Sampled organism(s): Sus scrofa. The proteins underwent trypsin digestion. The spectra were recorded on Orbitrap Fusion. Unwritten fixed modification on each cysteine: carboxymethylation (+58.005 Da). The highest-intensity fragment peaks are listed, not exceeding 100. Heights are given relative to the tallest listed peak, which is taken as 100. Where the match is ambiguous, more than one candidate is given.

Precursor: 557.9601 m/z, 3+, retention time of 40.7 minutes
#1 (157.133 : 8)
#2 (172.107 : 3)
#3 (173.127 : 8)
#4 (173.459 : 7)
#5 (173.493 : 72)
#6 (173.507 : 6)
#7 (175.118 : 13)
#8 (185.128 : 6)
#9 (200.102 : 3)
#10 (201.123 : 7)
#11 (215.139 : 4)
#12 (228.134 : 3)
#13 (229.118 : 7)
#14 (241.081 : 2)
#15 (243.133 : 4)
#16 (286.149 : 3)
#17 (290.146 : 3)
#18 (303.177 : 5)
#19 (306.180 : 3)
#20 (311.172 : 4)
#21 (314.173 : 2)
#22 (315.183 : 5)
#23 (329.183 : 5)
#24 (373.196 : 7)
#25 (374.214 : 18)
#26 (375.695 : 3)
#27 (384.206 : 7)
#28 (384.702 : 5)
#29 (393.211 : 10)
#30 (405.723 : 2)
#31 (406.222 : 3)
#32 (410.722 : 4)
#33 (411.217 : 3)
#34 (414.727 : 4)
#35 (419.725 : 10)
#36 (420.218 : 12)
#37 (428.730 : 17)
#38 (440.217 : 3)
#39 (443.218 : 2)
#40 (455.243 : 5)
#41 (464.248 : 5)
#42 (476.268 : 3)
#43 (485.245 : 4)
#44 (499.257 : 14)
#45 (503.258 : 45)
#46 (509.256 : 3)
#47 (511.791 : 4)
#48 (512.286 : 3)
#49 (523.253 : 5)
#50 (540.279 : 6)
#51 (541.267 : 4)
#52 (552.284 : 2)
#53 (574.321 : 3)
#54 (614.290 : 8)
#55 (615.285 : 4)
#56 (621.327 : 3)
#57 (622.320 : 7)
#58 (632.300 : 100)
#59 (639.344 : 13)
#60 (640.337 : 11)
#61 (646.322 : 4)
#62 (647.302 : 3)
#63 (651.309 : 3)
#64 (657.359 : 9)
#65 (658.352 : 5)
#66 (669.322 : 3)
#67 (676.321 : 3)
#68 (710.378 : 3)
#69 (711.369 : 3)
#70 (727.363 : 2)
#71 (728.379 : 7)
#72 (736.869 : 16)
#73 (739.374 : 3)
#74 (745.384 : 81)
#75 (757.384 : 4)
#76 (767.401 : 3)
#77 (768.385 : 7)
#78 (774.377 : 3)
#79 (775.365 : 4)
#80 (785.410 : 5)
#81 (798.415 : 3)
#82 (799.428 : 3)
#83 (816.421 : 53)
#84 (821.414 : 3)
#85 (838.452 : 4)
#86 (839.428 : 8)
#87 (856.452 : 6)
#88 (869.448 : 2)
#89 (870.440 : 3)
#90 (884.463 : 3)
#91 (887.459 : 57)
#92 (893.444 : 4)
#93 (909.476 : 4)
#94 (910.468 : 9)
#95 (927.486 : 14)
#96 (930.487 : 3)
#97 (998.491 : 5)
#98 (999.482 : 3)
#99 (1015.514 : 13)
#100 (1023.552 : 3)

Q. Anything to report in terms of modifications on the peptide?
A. The answer is no.

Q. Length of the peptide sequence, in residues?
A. Residues: 15.

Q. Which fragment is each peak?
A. 175.118: y_1 +R | 303.177: y_2 +Q | 374.214: y_3 +A | 503.258: y_4 +E | 632.300: y_5 +E | 745.384: y_6 +L | 373.196: y_6^2 | 816.421: y_7 +A | 887.459: y_8 +A | 1015.514: y_9 +Q | 657.359: b_6 | 329.183: b_6^2 | 785.410: b_7 +Q | 393.211: b_7^2 | 856.452: b_8 +A | 428.730: b_8^2 | 927.486: b_9 +A | 464.248: b_9^2 | 286.149: y_2-NH3 | 485.245: y_4-H2O | 614.290: y_5-H2O | 798.415: y_7-H2O | 869.448: y_8-H2O | 870.440: y_8-NH3 | 998.491: y_9-NH3 | 499.257: y_9-H2O^2 | 311.172: b_3-NH3 | 440.217: b_4-NH3 | 540.279: b_5-H2O | 541.267: b_5-NH3 | 639.344: b_6-H2O | 767.401: b_7-H2O | 768.385: b_7-NH3 | 384.206: b_7-H2O^2 | 384.702: b_7-NH3^2 | 839.428: b_8-NH3 | 419.725: b_8-H2O^2 | 420.218: b_8-NH3^2 | 909.476: b_9-H2O | 910.468: b_9-NH3 | 455.243: b_9-H2O^2 | 1023.552: b_10-NH3 | 511.791: b_10-H2O^2 | 552.284: p-NH3^3 | 157.133: internal AL-CO | 172.107: internal QA-CO | 173.127: internal TV-CO | 185.128: internal AL | 200.102: internal QA | 201.123: internal TV | 215.139: internal LE-CO | 228.134: internal VQ | 243.133: internal LE | 314.173: internal ALE

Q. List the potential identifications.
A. QKAETVQAALEEAQR
Est. probability: 0.99
Alternative assignments: none in contention

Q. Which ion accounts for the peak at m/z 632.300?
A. The ion at m/z 632.300 is y_5, corresponding to the last 5 residues (EEAQR), charge 1+.

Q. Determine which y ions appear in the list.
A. y1, y2, y3, y4, y5, y6, y7, y8 and y9.